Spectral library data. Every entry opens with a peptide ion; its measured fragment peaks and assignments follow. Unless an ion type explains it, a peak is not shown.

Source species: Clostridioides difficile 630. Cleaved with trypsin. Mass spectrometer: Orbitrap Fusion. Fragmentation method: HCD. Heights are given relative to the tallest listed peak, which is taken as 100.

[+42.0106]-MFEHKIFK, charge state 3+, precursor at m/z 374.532
(147.113, 83%) [y1]  (276.171, 17%) [y2-18]  (293.132, 19%) [a2]  (294.181, 100%) [y2]
(407.264, 29%) [y3]  (535.358, 14%) [y4]
Confidence in the match: 99%

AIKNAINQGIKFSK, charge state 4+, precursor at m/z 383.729
(147.113, 53%) [y1]  (157.134, 100%) [a2]  (234.146, 51%) [y2]  (381.215, 85%) [y3]
(427.270, 37%) [b4]  (498.305, 50%) [b5]  (509.313, 36%) [y4]  (679.418, 61%) [y6]
(1017.571, 39%) [y9-17]
Confidence in the match: 99%

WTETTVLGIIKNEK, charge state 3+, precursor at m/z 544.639
(147.113, 11%) [y1]  (159.092, 100%) [imm W]  (173.129, 19%) [internal TV-28]  (185.092, 11%) [internal TT-18]
(187.088, 9%) [y3-17(2+)]  (201.123, 11%) [internal TV]  (203.104, 16%) [internal TT]  (213.160, 8%) [internal VL]
(231.099, 15%) [internal TE]  (242.188, 12%) [internal IK]  (260.139, 13%) [a2]  (284.199, 15%) [internal LGI]
(390.198, 28%) [y3]  (401.246, 10%) [y7(2+)]  (457.792, 11%) [y8(2+)]  (500.281, 10%) [y4-18]
(518.294, 28%) [y4]  (631.376, 32%) [y5]  (744.466, 9%) [y6]  (801.483, 78%) [y7]
(914.569, 51%) [y8]
Confidence in the match: 99%

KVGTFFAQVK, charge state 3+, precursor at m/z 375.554
(147.113, 47%) [y1]  (184.618, 13%) [b4-18(2+)]  (191.118, 18%) [internal FA-28]  (200.103, 98%) [internal AQ]
(200.175, 17%) [a2]  (211.144, 9%) [b2-17]  (219.113, 16%) [internal FA]  (228.171, 15%) [b2]
(246.181, 75%) [y2]  (285.193, 9%) [b3]  (299.172, 11%) [internal AQV]  (347.172, 41%) [internal FAQ]
(356.230, 22%) [y3-18]  (357.215, 39%) [y3-17]  (358.244, 13%) [a4]  (368.230, 38%) [b4-18]
(386.241, 18%) [b4]  (445.277, 100%) [y4]  (505.311, 23%) [a5]  (515.298, 13%) [b5-18]
(533.308, 15%) [b5]  (592.345, 31%) [y5]
Confidence in the match: 99%

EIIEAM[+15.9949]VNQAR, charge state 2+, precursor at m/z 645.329
(175.119, 18%) [y1]  (215.139, 100%) [a2]  (225.123, 9%) [b2-18]  (243.134, 72%) [b2]
(246.156, 7%) [y2]  (314.170, 9%) [internal IEA]  (338.210, 13%) [b3-18]  (374.217, 8%) [y3]
(488.259, 28%) [y4]  (587.325, 37%) [y5]  (670.366, 23%) [y6-64]  (734.360, 14%) [y6]
(741.404, 49%) [y7-64]  (805.396, 39%) [y7]  (870.442, 65%) [y8-64]  (934.434, 39%) [y8]
(983.526, 35%) [y9-64]  (1047.525, 14%) [y9]
Confidence in the match: 99%

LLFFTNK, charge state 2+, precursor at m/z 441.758
(147.113, 13%) [y1]  (199.181, 100%) [a2]  (216.097, 8%) [internal TN]  (221.128, 4%) [internal FT-28]
(227.176, 19%) [b2]  (231.113, 4%) [internal FT-18]  (243.145, 5%) [y2-18]  (244.129, 16%) [y2-17]
(249.123, 6%) [internal FT]  (261.156, 52%) [y2]  (267.149, 32%) [internal FF-28]  (295.144, 26%) [internal FF]
(344.192, 6%) [y3-18]  (345.179, 7%) [y3-17]  (362.203, 52%) [y3]  (378.181, 6%) [internal FFT-18]
(396.193, 8%) [internal FFT]  (491.262, 9%) [y4-18]  (492.240, 4%) [y4-17]  (509.272, 30%) [y4]
(638.333, 6%) [y5-18]  (639.320, 3%) [y5-17]  (656.340, 40%) [y5]  (769.425, 8%) [y6]
Confidence in the match: 99%